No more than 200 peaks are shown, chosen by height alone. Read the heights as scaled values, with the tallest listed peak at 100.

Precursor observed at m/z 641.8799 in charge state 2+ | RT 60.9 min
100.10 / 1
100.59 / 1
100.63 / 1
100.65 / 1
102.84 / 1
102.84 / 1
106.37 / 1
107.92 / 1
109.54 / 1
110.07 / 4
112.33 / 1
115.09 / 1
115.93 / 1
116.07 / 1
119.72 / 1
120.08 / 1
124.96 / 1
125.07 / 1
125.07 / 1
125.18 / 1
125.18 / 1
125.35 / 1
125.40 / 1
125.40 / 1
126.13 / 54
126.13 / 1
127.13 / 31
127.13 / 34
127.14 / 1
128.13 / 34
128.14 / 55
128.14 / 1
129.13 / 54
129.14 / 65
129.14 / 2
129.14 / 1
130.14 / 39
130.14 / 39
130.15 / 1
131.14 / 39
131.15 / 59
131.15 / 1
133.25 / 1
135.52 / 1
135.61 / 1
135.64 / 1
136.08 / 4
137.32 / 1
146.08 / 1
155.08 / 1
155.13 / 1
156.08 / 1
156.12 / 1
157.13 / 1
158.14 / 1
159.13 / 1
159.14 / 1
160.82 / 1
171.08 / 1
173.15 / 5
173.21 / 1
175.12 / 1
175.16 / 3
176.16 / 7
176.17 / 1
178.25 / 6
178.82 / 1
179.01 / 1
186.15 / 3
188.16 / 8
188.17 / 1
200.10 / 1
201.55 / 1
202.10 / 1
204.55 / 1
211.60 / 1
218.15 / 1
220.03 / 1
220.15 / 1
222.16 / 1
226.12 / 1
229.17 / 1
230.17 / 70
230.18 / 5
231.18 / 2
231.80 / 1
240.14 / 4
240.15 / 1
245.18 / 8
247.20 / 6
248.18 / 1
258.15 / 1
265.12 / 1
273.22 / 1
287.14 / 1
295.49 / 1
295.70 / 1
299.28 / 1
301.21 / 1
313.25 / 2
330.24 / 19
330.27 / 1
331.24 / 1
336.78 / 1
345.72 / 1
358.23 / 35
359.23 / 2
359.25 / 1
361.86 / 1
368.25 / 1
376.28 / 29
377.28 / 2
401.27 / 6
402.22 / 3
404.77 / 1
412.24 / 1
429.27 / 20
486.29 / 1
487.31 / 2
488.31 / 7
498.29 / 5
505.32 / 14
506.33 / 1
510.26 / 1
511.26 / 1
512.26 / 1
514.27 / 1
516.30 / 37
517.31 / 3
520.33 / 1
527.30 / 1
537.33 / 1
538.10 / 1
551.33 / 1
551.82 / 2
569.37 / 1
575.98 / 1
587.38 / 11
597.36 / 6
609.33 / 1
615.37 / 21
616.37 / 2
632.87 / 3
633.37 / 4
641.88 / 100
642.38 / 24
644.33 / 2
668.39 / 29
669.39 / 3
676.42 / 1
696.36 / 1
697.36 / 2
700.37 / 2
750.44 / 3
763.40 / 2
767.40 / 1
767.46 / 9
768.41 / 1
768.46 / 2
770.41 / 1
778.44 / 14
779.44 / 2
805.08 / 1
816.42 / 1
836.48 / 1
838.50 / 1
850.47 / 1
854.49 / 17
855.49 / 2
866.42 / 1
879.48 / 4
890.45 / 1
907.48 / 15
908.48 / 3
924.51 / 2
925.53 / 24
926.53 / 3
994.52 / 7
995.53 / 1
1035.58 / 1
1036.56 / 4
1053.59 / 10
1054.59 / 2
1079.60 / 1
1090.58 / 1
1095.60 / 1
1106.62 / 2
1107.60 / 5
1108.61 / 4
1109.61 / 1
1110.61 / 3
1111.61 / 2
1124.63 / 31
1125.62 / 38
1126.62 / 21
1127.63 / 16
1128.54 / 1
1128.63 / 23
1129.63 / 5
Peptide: [+229.1629]-QASVYEK[+229.1629]
P(correct): 99%
Molecular formula: C52[13C]8H97N11[15N]2O17
Theoretical neutral mass: 1281.7334 Da
Mass error: +9.2 ppm
Intensity explained: 77%
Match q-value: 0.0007
Taxon: Desulfitobacterium hafniense
Fragment ions:
126.13,tag reporter
126.13,tag reporter
127.13,tag reporter
127.13,tag reporter
127.14,tag reporter
128.13,tag reporter
128.14,tag reporter
128.14,tag reporter
129.13,tag reporter
129.14,tag reporter
129.14,tag reporter
129.14,tag reporter
130.14,tag reporter
130.14,tag reporter
130.15,tag reporter
131.14,tag reporter
131.15,tag reporter
131.15,tag reporter
136.08,imm(Y)
230.17,cleaved tag
231.18,cleaved tag 13C
240.14,internal ASV-H2O
258.15,internal ASV
330.24,a1
331.24,a1 13C
358.23,b1
359.23,b1 13C
359.25,y1-NH3
376.28,y1
377.28,y1 13C
401.27,a2
412.24,b2-NH3
429.27,b2
487.31,y2-H2O
488.31,a3
498.29,b3-H2O
505.32,y2
506.33,y2 13C
516.30,b3
517.31,b3 13C
587.38,a4
597.36,b4-H2O
615.37,b4
616.37,b4 13C
632.87,prec-H2O²⁺
633.37,prec-NH3²⁺
641.88,prec²⁺
642.38,prec²⁺ 13C
668.39,y3
669.39,y3 13C
750.44,a5
767.46,y4
768.46,y4 13C
778.44,b5
779.44,b5 13C
836.48,y5-H2O
854.49,y5
855.49,y5 13C
879.48,a6
890.45,b6-NH3
907.48,b6
908.48,b6 13C
925.53,y6
926.53,y6 13C

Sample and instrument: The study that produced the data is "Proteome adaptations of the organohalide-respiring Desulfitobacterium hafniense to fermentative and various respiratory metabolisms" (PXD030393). Taxon: Desulfitobacterium hafniense DCB-2. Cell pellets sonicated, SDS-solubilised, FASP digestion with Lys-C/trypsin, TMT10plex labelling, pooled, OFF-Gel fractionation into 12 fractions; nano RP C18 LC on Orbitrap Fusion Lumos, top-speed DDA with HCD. Experimental condition: strain: DCB-2; material: cells; extract: OFF-Gel peptide fraction; fraction: 05. The sample was digested using trypsin. The spectra come from Orbitrap Fusion Lumos, and fragmentation was by HCD.